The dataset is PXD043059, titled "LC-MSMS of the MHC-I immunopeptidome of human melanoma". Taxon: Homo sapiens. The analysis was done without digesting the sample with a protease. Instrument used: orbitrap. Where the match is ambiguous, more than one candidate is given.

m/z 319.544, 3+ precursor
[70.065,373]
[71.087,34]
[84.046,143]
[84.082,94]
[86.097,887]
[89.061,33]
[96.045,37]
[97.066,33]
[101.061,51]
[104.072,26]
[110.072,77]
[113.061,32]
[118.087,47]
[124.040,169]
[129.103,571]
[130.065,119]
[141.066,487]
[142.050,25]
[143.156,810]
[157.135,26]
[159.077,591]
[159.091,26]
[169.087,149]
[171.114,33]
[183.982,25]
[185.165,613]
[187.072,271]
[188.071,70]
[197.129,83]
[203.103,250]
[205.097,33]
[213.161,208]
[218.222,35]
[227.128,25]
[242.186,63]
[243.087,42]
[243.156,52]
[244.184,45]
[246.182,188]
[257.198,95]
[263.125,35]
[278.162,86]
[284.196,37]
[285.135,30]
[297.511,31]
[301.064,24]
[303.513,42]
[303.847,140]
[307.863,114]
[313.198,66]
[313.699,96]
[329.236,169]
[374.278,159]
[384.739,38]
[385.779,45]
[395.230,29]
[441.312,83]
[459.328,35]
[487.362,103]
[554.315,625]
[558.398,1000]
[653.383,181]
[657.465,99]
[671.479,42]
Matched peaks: y1 = 118.087, y2 = 246.182, y3 = 374.278, y4 = 487.362, y4++ = 244.184, y5 = 558.398, y6 = 657.465, y6++ = 329.236, y7++ = 385.779, b2 = 187.072, a2 = 159.077, internal-LVA = 284.196, imm E-H2O = 84.046, imm K-NH3 = 84.082, imm L/I = 86.097
Peptide call: GELVALKKV (40%); alternatively GELVAIKKV (30%); alternatively GEIVALKKV (30%)
Mass alone cannot separate the I and L versions.
Neutral mass: 955.610 Da